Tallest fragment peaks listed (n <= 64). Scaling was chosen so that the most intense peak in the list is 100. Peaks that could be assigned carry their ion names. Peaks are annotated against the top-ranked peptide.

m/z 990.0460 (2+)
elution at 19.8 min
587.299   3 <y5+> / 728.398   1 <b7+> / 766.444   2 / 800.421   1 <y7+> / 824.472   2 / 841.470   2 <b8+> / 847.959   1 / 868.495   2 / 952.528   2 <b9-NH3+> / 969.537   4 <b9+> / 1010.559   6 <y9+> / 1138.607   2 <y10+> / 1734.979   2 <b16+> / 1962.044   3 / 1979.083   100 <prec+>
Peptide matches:
1. VSVNQSLLQPLNVKVDPE [0.90]
Calculated monoisotopic mass: 1978.0735 Da; Backbone bonds with an ion: 6 of 17; Protein's organism: Homo sapiens; Measured neutral mass: 1978.077 Da

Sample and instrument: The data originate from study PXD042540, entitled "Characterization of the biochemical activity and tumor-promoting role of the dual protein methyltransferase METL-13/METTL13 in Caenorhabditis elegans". The specimen is from Caenorhabditis elegans. The digesting enzyme was Glu-C.